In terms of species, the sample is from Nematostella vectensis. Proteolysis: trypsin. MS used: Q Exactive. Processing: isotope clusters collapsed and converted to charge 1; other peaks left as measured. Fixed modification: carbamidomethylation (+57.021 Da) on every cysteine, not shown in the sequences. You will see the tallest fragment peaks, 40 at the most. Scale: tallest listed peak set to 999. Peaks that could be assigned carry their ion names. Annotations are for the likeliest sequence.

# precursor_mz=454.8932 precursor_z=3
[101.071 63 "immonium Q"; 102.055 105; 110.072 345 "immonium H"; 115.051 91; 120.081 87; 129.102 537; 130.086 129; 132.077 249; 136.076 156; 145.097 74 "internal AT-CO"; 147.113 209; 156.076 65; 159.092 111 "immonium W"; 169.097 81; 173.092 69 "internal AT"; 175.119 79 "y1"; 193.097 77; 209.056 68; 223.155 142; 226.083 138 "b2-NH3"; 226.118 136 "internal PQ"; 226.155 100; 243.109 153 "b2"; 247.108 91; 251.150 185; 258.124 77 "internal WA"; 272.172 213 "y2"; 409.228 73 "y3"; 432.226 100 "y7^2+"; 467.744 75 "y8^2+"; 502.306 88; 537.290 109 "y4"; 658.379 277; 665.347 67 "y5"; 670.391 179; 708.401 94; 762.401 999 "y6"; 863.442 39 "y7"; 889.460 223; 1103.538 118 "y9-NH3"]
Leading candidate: NQWATPQQHPR
Est. probability: 0.99
Modified residues: none
Molecular formula: C59H87N21O17
Monoisotopic mass: 1361.6589 Da
Error: -0.8 ppm
Neutral mass: 1361.658 Da